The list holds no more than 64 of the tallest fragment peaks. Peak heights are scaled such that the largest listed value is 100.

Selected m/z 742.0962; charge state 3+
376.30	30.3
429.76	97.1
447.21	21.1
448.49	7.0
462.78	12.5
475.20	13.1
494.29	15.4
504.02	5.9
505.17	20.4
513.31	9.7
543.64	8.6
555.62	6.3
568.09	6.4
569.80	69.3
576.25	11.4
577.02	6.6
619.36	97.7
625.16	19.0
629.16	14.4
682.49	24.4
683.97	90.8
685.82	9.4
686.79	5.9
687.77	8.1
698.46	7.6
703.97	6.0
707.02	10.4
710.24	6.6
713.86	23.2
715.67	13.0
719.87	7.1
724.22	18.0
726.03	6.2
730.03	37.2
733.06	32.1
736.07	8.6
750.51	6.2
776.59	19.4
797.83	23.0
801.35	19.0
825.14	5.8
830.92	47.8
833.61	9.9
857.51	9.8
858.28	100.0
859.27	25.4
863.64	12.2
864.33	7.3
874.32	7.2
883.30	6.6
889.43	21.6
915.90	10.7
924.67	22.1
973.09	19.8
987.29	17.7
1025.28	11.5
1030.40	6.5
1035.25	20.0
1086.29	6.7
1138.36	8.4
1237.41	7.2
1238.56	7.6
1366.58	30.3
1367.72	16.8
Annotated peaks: 376.30 is y(1) +K(+229.16), 447.21 is y(2) +A, 576.25 is y(3) +E, 858.28 is y(6) +PGQ, 429.76 is y(6)++, 987.29 is y(7) +E, 494.29 is y(7)++, 1086.29 is y(8) +V, 543.64 is y(8)++, 629.16 is b(4), 1025.28 is b(7) +LPW, 513.31 is b(7)++, 1138.36 is b(8) +I, 569.80 is b(8)++, 1237.41 is b(9) +V, 619.36 is b(9)++, 1366.58 is b(10) +E, 683.97 is b(10)++, 889.43 is b(14)++, 924.67 is b(15)++ +A, 724.22 is b(5)-H2O, 915.90 is b(15)-H2O++, 736.07 is precursor-H2O+++, 859.27 is y(6) M+1, 1367.72 is b(10) M+1
Peptide: (+229.16)-TLANLPWIVEPGQEAK(+229.16) (firm, 99%)
Modified residues: a TMT 6/10/11-plex tag on the N-terminus and a TMT 6/10/11-plex tag on K16; Mass error: -0.1 ppm; Matched intensity: 60%; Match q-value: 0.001; Species: Mus musculus; Measured neutral mass: 2223.267 Da

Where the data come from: Sample origin: Mus musculus. Protein cleavage by trypsin. Fragmentation technique: CID. Fragment tolerance: 0.5 m/z.